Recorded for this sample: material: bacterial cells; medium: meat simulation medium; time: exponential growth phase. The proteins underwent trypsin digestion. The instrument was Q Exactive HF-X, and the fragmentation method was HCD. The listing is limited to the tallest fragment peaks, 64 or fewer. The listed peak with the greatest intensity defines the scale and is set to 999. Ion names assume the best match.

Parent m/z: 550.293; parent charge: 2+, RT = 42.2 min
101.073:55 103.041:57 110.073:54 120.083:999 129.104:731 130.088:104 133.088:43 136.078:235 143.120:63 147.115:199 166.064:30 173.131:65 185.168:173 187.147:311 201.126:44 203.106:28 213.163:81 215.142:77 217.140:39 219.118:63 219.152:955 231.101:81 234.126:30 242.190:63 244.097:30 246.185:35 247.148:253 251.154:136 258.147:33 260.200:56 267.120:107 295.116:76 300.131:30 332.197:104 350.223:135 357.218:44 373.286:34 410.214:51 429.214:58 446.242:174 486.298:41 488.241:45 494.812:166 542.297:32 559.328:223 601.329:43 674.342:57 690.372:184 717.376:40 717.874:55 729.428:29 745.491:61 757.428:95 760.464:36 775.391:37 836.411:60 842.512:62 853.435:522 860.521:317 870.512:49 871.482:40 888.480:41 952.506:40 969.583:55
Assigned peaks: [(101.07, "immonium Q"), (120.08, "immonium F"), (129.10, "y1-H2O"), (130.09, "y1-NH3"), (136.08, "immonium Y"), (147.12, "y1"), (219.15, "a2"), (247.15, "b2"), (258.15, "y2-NH3"), (267.12, "internal-YM-CO"), (295.12, "internal-YM"), (332.20, "y3"), (410.21, "b3"), (429.21, "y4-NH3"), (446.24, "y4"), (542.30, "y5-NH3"), (559.33, "y5"), (690.37, "y6"), (836.41, "y7-NH3"), (853.44, "y7"), (952.51, "y8")]
Putative IDs:
* FVYMINGQK [almost certain, 99%]
Explained intensity: 63% | Cleavages seen: 7 of 8 | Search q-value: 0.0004 | Neutral mass: 1098.571 Da | Residues whose order the peaks leave open: G7-Q8